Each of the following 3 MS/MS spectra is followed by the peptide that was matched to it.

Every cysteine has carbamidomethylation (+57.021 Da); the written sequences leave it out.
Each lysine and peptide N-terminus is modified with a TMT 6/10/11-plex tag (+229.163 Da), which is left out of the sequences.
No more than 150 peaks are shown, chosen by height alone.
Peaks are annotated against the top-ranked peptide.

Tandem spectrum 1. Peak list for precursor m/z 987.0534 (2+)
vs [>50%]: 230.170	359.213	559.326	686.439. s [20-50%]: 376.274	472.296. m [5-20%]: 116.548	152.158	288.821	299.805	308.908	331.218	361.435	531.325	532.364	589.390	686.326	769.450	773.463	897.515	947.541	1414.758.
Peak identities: cleaved tag at 230.170; a1 at 331.218; b1 at 359.213; y1 at 376.274; b2 at 472.296; a3 at 531.325; y3 at 532.364; b3 at 559.326; y4 at 589.390; y5 at 686.439; b5 at 769.450; y6 at 773.463; b6 at 897.515; y8 at 947.541; y12 at 1414.758
Call: ELSPLQESSSPGGVK
Conf.: very high, 99%
Backbone bonds with an ion: 11 of 14
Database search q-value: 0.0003

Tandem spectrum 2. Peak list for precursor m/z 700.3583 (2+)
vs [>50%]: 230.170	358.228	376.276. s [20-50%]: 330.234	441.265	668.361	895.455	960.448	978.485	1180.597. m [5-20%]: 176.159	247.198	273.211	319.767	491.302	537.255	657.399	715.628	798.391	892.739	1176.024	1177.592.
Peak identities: cleaved tag at 230.170; a1 at 330.234; b1 at 358.228; y1 at 376.276; b2-CH4SO at 441.265; y2 at 491.302; parent-CH4SO 2+ at 668.361; y5 at 895.455; b6-CH4SO at 960.448; y6-CH4SO at 978.485
Call: QM(+15.99)PFCDK
Conf.: very high, 99%
Backbone bonds with an ion: 4 of 6
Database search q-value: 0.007

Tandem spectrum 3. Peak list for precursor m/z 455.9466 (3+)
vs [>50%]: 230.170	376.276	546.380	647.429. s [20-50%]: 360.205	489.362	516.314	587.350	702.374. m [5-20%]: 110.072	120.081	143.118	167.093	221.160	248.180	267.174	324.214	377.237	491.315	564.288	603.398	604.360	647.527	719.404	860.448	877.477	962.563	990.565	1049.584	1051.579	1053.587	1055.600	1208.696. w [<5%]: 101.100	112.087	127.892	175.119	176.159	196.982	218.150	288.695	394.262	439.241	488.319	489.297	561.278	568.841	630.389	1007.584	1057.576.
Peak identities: imm(R-NH3) at 112.087; imm(F) at 120.081; cleaved tag at 230.170; b2 2+ at 267.174; y4 2+ at 324.214; b4 2+ at 360.205; y1 at 376.276; b1 at 377.237; b6 2+ at 439.241; y2 at 489.362; b2-NH3 at 516.314; y3 at 546.380; b3-NH3 at 587.350; y4 at 647.429; b4-NH3 at 702.374; b4 at 719.404; b6-NH3 at 860.448; b6 at 877.477; a7 at 962.563; b7 at 990.565
Call: FRADTGLK
Conf.: very high, 98%
Backbone bonds with an ion: 6 of 7
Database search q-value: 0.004

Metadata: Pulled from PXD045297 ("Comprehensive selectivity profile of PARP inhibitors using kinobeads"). Sampled organism(s): Homo sapiens. Recorded for this sample: material: lysate mix of HEK293, K-562, HepG2 cells and placenta; method: kinobeads pull-down, TMT labelled. The protease used was trypsin.